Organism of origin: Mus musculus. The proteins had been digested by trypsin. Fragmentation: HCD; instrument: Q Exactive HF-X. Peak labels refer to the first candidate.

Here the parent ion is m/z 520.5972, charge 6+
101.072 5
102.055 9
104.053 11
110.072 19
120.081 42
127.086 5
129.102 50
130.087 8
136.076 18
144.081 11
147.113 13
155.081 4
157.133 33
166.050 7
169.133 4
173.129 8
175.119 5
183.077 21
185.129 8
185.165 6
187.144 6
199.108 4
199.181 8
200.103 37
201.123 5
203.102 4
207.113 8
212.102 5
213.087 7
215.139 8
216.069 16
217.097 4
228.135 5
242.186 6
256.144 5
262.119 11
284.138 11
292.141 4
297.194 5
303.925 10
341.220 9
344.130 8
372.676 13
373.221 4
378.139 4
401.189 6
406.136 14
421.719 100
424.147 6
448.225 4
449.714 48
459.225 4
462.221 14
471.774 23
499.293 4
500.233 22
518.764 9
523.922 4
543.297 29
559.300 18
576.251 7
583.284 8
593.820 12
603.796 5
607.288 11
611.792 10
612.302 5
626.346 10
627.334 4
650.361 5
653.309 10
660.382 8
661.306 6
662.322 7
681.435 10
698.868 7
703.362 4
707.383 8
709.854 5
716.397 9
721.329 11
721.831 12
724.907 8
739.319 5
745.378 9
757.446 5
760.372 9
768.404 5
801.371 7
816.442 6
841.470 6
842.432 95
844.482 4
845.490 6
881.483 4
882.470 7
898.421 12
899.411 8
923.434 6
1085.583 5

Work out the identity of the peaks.
129.102 (y1-H2O), 449.714 (y8++), 157.133 (a2), 500.233 (y9++), 110.072 (immonium H), 136.076 (immonium Y), 462.221 (b8++), 372.676 (y6++), 147.113 (y1), 721.831 (y13++ iso1), 898.421 (y8), 607.288 (y5), 104.053 (immonium M), 721.329 (y13++), 611.792 (b11++), 653.309 (b12-H2O++), 102.055 (immonium E), 518.764 (b9++), 760.372 (b7), 185.129 (b2), 583.284 (b10++), 130.087 (y1-NH3), 344.130 (int. PN(deam)M), 662.322 (b12++), 801.371 (y7), 401.189 (y7++), 661.306 (b6), 923.434 (b8), 709.854 (b13-H2O++), 101.072 (immonium Q), 292.141 (int. PGH), 523.922 (y14+++)

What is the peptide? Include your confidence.
ALSDHHVYLEGTLLKPN(deam)MVTPGHAC(cam)TQK (fairly confident)

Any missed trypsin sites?
No missed cleavages.

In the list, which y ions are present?
y1, y5, y6, y7, y8, y9, y13 and y14.